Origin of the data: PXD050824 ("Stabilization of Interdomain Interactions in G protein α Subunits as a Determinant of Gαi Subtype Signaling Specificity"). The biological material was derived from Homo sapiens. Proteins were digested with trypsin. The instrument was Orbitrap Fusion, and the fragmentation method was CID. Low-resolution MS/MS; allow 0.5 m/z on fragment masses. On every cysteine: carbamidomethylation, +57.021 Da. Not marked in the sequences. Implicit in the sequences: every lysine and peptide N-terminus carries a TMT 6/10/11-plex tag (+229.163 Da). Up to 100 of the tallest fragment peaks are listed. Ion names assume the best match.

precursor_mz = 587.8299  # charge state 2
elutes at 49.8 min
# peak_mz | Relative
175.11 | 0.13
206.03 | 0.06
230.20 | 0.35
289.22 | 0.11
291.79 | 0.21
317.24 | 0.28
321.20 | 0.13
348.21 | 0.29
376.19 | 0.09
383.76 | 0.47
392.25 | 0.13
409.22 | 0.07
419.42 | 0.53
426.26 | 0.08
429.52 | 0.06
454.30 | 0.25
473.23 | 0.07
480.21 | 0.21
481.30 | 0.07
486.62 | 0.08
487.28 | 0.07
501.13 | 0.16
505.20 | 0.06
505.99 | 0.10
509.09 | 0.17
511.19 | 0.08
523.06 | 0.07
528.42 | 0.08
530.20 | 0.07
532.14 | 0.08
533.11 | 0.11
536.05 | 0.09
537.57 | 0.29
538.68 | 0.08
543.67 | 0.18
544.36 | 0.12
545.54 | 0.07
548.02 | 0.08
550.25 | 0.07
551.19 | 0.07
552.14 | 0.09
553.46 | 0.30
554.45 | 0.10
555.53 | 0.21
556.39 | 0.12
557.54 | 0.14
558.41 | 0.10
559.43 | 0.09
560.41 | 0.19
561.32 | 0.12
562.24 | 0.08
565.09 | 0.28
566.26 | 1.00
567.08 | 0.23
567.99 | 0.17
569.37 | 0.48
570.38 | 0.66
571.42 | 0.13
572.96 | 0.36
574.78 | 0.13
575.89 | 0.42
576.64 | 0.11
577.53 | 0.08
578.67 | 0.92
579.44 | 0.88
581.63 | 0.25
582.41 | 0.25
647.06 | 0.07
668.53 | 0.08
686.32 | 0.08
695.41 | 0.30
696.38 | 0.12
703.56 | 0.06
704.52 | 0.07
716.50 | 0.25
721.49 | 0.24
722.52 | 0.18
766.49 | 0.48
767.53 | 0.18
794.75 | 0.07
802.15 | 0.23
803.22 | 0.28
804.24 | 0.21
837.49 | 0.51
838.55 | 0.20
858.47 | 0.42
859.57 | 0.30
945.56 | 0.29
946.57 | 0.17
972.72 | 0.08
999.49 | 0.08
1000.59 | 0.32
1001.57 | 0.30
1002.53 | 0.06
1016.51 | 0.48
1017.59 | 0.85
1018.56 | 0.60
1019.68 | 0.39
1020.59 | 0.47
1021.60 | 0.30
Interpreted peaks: 175.11 [y1], 289.22 [a1], 317.24 [b1], 321.20 [y2-NH3], 383.76 [b5(2+)], 392.25 [y3-NH3], 409.22 [y3], 419.42 [b6(2+)], 426.26 [a2], 454.30 [b2], 480.21 [y4], 481.30 [y4 iso1], 578.67 [prec-H2O(2+)], 582.41 [b3], 695.41 [b4], 696.38 [b4 iso1], 704.52 [y6-NH3], 721.49 [y6], 766.49 [b5], 767.53 [b5 iso1], 837.49 [b6], 838.55 [b6 iso1], 858.47 [y7], 859.57 [y7 iso1], 1000.59 [b7]
Best hit: SHQLAAYR
ID confidence: secure, 98%
Calculated monoisotopic mass: 1173.6457 Da
Mass error: -0.4 ppm
Intensity explained: 30%
Protein: Protein TANC1 (TANC1, Q9C0D5)
Residues: 532-539
Order not shown by the fragments: none